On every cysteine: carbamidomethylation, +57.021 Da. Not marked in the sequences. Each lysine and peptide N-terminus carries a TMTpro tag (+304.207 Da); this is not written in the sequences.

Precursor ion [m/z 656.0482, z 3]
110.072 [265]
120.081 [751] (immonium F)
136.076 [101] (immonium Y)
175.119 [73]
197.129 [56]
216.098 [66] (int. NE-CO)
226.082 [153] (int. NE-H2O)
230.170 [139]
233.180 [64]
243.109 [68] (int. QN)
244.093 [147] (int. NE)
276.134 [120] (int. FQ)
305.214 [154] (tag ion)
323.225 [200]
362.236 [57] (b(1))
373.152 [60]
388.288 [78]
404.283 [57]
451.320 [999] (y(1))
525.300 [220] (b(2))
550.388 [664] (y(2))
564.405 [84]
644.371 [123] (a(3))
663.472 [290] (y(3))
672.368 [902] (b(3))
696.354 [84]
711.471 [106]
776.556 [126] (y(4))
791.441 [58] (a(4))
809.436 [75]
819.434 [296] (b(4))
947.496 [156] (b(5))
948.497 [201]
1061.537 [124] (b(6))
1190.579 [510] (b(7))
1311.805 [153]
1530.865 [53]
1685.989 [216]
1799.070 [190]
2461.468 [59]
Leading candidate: GYFFQNELLVK
Assignment confidence: 0.99
Competing matches: none
Mods: only the fixed ones | Elemental formula: C82[13C]14H146N16[15N]4O23 | Calculated mass: 1965.1221 Da | Mass error: +0.4 ppm | Intensity explained: 73% | Bond coverage: 10 of 10 | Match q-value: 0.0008 | Precursor neutral mass: 1965.123 Da | Specificity: one end was not made by the enzyme

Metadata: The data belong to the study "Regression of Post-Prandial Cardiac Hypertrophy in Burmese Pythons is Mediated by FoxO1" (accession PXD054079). Sample species: Python bivittatus. The sample: material: heart ventricle tissue; mixed: pooled feeding timepoints (TMT multiplex). Proteolysis was carried out with trypsin. Measured on Q Exactive HF-X. Fragments with a clear isotope pattern were recalculated as singly charged ions.